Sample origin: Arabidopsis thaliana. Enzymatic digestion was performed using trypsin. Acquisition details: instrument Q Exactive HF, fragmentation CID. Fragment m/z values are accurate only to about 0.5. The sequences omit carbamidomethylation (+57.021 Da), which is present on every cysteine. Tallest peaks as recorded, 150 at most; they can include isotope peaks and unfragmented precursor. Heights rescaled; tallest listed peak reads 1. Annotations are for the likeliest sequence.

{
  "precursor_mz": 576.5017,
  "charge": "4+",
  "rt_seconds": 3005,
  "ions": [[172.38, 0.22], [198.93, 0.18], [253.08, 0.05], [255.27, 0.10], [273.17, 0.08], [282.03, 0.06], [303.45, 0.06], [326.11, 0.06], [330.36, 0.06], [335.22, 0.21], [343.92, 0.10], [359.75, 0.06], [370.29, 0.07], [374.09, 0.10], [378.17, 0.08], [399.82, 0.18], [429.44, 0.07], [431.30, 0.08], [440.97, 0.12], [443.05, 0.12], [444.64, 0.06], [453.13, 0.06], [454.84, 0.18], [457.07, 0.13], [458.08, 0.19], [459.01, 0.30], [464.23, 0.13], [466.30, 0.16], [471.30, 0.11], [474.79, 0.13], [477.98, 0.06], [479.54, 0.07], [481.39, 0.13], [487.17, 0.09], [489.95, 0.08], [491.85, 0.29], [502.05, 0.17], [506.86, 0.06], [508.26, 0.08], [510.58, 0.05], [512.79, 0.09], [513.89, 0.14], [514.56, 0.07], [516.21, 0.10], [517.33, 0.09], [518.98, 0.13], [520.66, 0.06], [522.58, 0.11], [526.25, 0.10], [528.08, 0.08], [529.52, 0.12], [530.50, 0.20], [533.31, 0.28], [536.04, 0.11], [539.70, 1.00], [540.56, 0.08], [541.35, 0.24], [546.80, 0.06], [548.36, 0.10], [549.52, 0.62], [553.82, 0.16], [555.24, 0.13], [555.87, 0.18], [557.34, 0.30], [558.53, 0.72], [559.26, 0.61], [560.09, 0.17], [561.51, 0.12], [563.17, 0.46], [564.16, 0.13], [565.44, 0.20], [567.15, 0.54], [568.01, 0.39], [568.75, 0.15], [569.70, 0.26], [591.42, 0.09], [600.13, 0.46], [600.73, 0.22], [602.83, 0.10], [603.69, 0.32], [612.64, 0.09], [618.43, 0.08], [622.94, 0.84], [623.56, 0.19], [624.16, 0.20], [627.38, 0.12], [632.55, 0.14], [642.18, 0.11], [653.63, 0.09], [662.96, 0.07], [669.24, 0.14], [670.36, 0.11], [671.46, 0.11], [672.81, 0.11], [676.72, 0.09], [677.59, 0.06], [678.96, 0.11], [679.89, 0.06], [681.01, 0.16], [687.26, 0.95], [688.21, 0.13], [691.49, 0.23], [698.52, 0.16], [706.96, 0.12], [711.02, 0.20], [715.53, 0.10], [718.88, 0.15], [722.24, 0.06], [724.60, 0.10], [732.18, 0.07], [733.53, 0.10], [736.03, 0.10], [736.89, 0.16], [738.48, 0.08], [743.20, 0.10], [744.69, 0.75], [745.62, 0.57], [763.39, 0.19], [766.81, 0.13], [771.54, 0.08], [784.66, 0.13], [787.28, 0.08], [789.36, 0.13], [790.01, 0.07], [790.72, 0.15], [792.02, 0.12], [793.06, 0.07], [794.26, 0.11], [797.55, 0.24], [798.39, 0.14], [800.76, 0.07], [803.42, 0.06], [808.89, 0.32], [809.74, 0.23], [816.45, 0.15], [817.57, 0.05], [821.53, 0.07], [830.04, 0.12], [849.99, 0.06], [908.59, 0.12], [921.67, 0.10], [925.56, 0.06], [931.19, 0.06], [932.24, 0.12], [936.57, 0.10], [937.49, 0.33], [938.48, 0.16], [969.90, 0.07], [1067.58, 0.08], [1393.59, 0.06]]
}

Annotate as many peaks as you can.
y12+++ 539.70, b6+ or y10++ 687.26, y9++ 622.94, y11++ 744.69, y8++ 549.52, b5+ 600.13, y12++ 808.89, b10++ 603.69, b9++ 530.50, y5+ 698.52, b8++ 466.30, b7+ 816.45, b4+ 487.17, y3-NH3+ 431.30, a2+ 273.17, b13++ 803.42, b8+ 931.19, b7+ isotope 817.57

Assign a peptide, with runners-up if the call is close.
HYADISEDQFDFHSYCLR, firm, 98%

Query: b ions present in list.
b4, b5, b7, b8, b9, b10 and b13.

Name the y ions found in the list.
y5, y8, y9, y11 and y12.

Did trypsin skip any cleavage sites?
None were missed.